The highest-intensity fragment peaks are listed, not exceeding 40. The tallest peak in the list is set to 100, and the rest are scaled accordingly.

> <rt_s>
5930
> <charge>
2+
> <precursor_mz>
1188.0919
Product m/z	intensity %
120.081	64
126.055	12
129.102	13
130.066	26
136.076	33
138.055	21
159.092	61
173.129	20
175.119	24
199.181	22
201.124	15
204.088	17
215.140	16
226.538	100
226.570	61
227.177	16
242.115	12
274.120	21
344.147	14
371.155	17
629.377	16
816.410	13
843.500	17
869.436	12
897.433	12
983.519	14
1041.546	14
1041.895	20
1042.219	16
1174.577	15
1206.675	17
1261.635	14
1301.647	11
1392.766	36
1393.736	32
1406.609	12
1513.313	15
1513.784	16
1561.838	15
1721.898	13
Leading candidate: EDVFYDTLGESYITIALQAAR (confidence 85%)
PTMs: none | Formula: C107H163N25O36 | Calculated mass: 2374.1693 Da | Share of listed intensity explained: 26% | Bond coverage: 7 of 20 | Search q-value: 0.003 | Protein: Beta-xylanase (FOMPIDRAFT_114031, S8EHI0) | Position in protein: 155-175 | Precursor neutral mass: 2374.169 Da | Order not fixed by the main ion series: E1-V3, F4-Y5, D6-L8, G9-E10, S11-I13, T14-I15, A16-A20
Ion assignments:
- 120.081: imm F
- 1392.766: y13
- 136.076: imm Y
- 175.119: y1
- 843.500: y8
- 1206.675: y11
- 629.377: y6
- 344.147: b3
- 1721.898: y16

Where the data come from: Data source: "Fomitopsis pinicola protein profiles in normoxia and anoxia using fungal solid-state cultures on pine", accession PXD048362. The sample originates from Fomitopsis pinicola. Protein cleavage by trypsin. Which instrument? Orbitrap Exploris 480.